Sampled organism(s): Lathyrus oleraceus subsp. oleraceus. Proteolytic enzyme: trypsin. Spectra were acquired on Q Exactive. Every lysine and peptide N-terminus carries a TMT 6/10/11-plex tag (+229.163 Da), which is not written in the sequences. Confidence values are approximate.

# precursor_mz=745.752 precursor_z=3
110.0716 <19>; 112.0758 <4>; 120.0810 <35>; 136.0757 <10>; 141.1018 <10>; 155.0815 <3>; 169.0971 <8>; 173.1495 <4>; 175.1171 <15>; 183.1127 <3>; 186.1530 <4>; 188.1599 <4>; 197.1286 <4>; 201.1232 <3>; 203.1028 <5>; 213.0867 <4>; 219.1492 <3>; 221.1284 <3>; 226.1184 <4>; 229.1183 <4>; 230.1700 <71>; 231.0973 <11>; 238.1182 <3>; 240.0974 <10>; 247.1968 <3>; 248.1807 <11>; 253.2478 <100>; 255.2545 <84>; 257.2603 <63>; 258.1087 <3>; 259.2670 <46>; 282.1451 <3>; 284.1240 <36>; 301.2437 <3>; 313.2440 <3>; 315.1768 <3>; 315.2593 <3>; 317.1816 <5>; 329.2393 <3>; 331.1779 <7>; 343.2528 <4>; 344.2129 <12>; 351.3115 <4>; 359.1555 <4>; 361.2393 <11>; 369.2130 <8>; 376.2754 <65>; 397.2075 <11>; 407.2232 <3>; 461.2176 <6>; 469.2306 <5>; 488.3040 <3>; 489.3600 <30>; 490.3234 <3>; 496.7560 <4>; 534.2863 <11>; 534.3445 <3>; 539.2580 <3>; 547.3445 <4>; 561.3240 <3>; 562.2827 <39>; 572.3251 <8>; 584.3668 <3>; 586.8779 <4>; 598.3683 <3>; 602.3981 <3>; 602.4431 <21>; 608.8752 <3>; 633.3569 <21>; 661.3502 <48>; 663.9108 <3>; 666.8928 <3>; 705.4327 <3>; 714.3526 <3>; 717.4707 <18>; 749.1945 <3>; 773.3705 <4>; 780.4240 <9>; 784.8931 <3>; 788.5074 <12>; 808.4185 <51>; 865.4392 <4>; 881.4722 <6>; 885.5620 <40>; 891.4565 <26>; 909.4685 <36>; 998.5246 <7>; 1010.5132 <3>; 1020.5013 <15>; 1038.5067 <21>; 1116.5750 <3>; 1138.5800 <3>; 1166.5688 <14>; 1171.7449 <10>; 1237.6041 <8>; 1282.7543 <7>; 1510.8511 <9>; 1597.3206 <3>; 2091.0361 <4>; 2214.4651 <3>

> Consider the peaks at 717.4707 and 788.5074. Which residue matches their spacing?
Peak-to-peak difference 71.0367; matches alanine (A), residue mass 71.0371.

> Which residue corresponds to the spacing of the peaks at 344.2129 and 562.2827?
The interval measures 218.0698 and matches tryptophan (W) with dioxidation, residue mass 218.0691.

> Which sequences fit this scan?
NW(diox)VFTEQALPADLIK [90%]

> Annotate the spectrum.
F immonium	120.0810
internal PA-CO	141.1018
internal PA	169.0971
internal DL-CO	201.1232
internal TE-CO	203.1028
internal TE-H2O	213.0867
internal DL	229.1183
intact tag	230.1700
internal TE	231.0973
internal EQ-H2O	240.0974
internal EQ	258.1087
internal PAD	284.1240
b1	344.2129
internal TEQ	359.1555
y1	376.2754
internal LPAD	397.2075
y2	489.3600
a2	534.2863
b2	562.2827
y3	602.4431
a3	633.3569
b3	661.3502
y4	717.4707
a4	780.4240
y5	788.5074
b4	808.4185
a5	881.4722
y6	885.5620
b5-H2O	891.4565
b5	909.4685
a6	1010.5132
b6-H2O	1020.5013
b6	1038.5067
a7	1138.5800
b7	1166.5688
b8	1237.6041

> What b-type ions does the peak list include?
b1, b2, b3, b4, b5, b6, b7 and b8.